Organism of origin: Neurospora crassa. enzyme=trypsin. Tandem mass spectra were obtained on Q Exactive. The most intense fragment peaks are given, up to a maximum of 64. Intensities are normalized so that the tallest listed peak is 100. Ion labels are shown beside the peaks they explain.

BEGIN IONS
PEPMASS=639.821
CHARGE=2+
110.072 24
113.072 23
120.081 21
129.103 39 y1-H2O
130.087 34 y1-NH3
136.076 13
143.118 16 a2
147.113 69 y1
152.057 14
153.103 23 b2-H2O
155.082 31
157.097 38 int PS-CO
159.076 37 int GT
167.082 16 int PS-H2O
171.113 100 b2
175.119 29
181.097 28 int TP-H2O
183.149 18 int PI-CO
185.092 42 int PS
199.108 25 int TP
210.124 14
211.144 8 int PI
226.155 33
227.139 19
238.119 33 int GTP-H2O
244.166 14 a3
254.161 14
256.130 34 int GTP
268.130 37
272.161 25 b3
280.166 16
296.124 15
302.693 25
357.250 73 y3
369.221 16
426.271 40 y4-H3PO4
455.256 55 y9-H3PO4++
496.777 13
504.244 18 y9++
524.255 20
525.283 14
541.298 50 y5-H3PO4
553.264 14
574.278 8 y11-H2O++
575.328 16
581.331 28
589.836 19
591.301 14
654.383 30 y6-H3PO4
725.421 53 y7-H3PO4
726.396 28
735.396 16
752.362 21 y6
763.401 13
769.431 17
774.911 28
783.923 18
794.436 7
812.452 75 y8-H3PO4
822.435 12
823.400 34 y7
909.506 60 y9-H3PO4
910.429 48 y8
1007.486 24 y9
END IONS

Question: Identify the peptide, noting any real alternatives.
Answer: LGTPSALDS[Phospho]PIK
Certainty: confident
Next best: nothing close

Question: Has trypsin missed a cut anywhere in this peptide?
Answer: No missed sites.

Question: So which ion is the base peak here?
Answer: What appears at m/z 171.113 is b2, namely the first 2 residues (LG), charge 1+.